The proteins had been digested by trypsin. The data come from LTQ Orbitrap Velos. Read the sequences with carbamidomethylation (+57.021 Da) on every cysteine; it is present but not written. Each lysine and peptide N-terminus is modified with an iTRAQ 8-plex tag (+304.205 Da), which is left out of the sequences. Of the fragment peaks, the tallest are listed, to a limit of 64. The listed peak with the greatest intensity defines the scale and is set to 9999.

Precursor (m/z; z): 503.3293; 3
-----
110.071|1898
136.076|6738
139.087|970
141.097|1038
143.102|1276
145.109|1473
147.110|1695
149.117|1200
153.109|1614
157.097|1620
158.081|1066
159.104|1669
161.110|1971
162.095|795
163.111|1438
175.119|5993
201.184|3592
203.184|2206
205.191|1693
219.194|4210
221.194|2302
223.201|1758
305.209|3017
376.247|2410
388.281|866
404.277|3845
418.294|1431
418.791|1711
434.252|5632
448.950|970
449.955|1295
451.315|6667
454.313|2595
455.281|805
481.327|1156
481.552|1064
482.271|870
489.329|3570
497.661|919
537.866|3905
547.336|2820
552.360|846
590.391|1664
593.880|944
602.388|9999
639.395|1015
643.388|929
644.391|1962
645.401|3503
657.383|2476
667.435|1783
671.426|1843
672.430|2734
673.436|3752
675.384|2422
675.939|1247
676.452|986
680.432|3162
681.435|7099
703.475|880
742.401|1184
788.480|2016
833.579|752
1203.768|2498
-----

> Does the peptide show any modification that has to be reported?
None.

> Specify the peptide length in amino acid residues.
The peptide has 7 residues.

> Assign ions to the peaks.
y1	175.119
y4	833.579
y5++	481.327
y6++	537.866
b1	434.252
b2	547.336
b4	788.480
b6++	667.435
y2-NH3	590.391
y3-NH3	703.475
b3-H2O	657.383
p-NH3+++	497.661
intact tag	305.209

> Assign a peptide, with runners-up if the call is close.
{"ELQLLKR": "99%"}

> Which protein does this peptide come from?
DUF2061 domain-containing protein (PTTT1_LOCUS28796, A0A8J9X803), residues 61 to 67.

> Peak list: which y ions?
y1, y4, y5 and y6.